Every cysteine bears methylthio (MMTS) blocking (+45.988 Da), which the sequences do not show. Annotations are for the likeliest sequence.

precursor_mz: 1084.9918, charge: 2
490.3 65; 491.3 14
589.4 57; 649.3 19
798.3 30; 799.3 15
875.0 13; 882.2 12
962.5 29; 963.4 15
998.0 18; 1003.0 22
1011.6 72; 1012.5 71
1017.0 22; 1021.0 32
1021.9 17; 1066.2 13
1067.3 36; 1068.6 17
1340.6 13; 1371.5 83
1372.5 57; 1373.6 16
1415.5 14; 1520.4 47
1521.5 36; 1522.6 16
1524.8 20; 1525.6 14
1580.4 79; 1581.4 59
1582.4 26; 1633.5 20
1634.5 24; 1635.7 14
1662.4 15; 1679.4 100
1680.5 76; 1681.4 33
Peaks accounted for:
- y4, 490.3
- y5 +V, 589.4
- y12, 1371.5
- y13 +C, 1520.4
- y14 +I, 1633.5
- y15++ +D, 875.0
- y17++ +YE, 1021.0
- b5, 649.3
- b6 +C, 798.3
- b13, 1580.4
- b14 +V, 1679.4
- b16++ +PF, 962.5
- b9-NH3, 1066.2
- b14-NH3, 1662.4
- y4 isotope, 491.3
- b6 isotope, 799.3
- y12 isotope, 1372.5
- y13 isotope, 1521.5
- b13 isotope, 1581.4
- y14 isotope, 1634.5
- b14 isotope, 1680.5
ID: KYEDICPSTHNMDVPFVK
Posterior probability: 99%
Modifications: only the fixed ones
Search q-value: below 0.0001
Species: Bemisia tabaci
Residues the ladder does not order: Y2-E3, P7-D13, P15-F16, V17-K18

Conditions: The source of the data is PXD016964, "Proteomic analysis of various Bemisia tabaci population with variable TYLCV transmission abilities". Derived from Bemisia tabaci. Whole-body proteomes of nine laboratory-reared whitefly populations from two cryptic species (MEAM1 and MED) differing in their ability to transmit Tomato yellow leaf curl virus were compared. The aim was to find insect and bacterial symbiont proteins associated with efficient virus transmission, with three biological and three technical replicates per population. Sample details: material: whole adult insects; medium: cotton seedlings. Digestion was done with trypsin. Spectrometer: LTQ Orbitrap Velos. MS2 resolution: low (0.5 m/z tolerance).